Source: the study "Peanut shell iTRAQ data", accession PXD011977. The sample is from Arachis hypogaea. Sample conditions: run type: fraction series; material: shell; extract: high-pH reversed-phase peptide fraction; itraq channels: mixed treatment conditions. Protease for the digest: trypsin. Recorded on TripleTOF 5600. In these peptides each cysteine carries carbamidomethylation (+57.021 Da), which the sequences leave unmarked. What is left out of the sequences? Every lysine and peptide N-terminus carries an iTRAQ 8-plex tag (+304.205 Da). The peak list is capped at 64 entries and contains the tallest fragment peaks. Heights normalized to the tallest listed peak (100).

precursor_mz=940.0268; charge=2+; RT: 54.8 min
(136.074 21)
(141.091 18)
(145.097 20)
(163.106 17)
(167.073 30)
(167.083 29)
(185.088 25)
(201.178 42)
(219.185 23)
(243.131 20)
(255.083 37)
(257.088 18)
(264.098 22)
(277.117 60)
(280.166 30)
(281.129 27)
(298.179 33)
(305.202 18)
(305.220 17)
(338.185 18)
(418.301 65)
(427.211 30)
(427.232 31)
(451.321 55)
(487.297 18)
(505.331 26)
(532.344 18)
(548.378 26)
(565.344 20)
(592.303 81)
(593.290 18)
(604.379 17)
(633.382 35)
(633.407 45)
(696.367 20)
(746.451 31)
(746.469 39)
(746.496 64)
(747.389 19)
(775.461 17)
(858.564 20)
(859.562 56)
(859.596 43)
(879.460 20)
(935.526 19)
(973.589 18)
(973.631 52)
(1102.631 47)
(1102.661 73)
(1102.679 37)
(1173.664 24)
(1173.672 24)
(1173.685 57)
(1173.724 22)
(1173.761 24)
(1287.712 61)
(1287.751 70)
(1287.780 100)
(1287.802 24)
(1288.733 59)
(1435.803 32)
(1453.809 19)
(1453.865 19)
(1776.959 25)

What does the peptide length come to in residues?
A total of 14 residues.

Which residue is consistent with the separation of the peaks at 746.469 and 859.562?
The observed gap, 113.093, agrees with the residue mass of leucine or isoleucine (L/I), 113.084.

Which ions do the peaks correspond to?
y5 = 592.30, b1 = 418.30, b9 = 1287.71, y2-H2O = 277.12, b5 = 859.56, b7 = 1102.63, b4 = 746.47, b3 = 633.38, b2 = 505.33, b8 = 1173.67, b11-H2O = 1453.81, b6 = 973.59

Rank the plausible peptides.
* LSQILNEANPSIEF	0.99